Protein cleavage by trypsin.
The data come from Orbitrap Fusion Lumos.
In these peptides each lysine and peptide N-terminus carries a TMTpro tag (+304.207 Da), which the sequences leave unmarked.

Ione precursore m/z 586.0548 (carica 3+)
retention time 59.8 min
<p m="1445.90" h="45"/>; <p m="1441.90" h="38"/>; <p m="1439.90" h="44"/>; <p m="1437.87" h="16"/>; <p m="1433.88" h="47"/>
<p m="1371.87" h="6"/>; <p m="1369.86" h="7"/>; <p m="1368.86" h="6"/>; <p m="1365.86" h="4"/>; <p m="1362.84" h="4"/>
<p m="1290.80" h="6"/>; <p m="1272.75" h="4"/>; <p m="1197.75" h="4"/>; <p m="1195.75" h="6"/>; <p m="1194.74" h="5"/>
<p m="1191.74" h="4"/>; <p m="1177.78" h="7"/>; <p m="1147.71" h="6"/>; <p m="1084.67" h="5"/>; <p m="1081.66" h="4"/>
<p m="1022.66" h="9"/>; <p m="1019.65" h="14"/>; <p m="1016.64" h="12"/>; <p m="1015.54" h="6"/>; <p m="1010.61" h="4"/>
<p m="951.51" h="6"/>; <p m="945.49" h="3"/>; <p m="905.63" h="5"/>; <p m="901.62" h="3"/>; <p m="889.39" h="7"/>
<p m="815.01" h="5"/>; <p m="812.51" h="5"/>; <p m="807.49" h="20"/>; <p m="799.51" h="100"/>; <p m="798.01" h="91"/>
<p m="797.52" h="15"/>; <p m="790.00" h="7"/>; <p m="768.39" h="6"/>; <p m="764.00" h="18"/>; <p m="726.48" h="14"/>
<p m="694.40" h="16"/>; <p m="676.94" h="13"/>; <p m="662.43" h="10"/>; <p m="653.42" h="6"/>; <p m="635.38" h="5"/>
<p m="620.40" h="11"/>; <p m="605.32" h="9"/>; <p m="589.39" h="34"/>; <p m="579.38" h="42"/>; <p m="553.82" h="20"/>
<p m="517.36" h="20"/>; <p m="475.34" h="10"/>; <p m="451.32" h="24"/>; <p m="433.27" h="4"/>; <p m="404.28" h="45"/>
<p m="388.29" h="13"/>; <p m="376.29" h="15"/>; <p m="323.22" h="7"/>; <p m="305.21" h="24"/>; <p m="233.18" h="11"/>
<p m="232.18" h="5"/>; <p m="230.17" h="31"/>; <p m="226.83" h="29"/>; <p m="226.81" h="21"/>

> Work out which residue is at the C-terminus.
K (lysine).

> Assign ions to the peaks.
  451.32 y1
  579.38 y2
  694.40 y3
  807.49 y4
  620.40 y5^2+
  676.94 y6^2+
  404.28 b1
  517.36 b2
  475.34 b3^2+
  1177.78 b5
  589.39 b5^2+
  653.42 b6^2+
  376.29 a1
  305.21 intact tag

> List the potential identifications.
VIKLDQK, 0.99

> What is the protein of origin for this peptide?
Putative dehydrogenase (Bd3160, Q6MIJ6), residues 66 to 72.

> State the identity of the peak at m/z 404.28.
The ion b1 accounts for m/z 404.28: the first residue (V), charge 1+.